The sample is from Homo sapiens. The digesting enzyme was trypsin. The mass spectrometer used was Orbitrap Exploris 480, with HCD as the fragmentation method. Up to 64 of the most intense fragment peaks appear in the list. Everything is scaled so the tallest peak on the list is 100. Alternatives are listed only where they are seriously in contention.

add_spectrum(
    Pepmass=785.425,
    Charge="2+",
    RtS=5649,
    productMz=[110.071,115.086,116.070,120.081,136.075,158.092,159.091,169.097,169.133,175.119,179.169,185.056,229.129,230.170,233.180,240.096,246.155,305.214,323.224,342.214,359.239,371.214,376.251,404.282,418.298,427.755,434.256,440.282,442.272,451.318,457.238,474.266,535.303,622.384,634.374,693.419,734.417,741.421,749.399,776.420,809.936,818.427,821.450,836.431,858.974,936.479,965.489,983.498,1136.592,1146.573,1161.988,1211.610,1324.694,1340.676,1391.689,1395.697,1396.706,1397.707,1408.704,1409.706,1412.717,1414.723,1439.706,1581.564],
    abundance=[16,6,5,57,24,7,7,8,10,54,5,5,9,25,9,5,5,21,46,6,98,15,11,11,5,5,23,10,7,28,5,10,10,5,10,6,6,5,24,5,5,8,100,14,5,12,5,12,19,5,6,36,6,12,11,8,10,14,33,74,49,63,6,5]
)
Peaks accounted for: y7 821.450, y3 359.239, immonium F 120.081, y1 175.119, b8 1211.610, b4 749.399, b1 434.256, tag ion 305.214, y10 1136.592, b5 836.431, b6 983.498, y8 936.479, y4 474.266, b3 634.374, b2 535.303, y2-NH3 229.129, b5-H2O 818.427, y1-NH3 158.092, b9 1324.694, y3-NH3 342.214, y6 734.417, y2 246.155, b6-H2O 965.489, parent-H2O++ 776.420, y4-NH3 457.238
Peptide candidates:
1. [+304.2071]-ETVDSFLDLAR: high
Share of listed intensity explained: 49%
Protein match: Neutral amino acid transporter A (SLC1A4, P43007)
Position in protein: 166-176
Organism: Homo sapiens
Residues whose order the peaks leave open: none